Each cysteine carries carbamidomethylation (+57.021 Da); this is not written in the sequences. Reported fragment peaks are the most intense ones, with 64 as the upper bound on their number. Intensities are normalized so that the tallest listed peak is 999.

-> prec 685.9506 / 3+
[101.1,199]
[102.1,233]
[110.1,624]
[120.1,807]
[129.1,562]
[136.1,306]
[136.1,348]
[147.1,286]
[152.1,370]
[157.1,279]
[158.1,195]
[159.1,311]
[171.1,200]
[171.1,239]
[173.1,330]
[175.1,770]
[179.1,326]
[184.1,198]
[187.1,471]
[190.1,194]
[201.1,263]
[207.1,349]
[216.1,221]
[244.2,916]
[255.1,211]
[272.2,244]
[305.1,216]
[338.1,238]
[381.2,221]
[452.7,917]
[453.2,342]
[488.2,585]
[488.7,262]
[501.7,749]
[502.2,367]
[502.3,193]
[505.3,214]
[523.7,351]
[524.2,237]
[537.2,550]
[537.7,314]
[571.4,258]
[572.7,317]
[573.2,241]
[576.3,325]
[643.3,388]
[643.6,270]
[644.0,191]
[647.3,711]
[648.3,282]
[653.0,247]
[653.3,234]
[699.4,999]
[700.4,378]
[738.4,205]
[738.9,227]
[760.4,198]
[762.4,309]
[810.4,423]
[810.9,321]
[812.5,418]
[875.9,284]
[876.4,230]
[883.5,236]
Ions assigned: 175.1 [y_1]; 699.4 [y_7]; 157.1 [y_1-H2O]; 760.4 [y_15-H2O++]; 502.3 [b_4-NH3 or y_11-H3PO4++]; 571.4 [y_5 or b_10-H2O++]; 653.3 [precursor-H3PO4+++]; 700.4 [y_7 M+1]
Top hit: CTKES(ph)PTAGM(ox)VVGAGGT(ph)TR, about even, 40%; CTKES(ph)PTAGM(ox)VVGAGGTT(ph)R, less likely, 30%; CT(ph)KESPTAGM(ox)VVGAGGT(ph)TR, less likely, 5%; CT(ph)KESPTAGM(ox)VVGAGGTT(ph)R, less likely, 5%; anything else, less likely, 20%
Neutral mass: 2054.830 Da

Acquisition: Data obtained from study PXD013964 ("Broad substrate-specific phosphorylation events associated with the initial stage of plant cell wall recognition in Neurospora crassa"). The biological source of the sample is Neurospora crassa. Conditions of this sample: strain: FGSC 2489; genotype: wild type; medium: Vogel's salts, pre-grown on 2% sucrose; treatment: glucomannodextrins; dose: 2 mM; time: 2 minute; extract: IMAC phosphopeptide enrichment. Spectrometer: Q Exactive. Fragment m/z values are accurate only to about 0.5.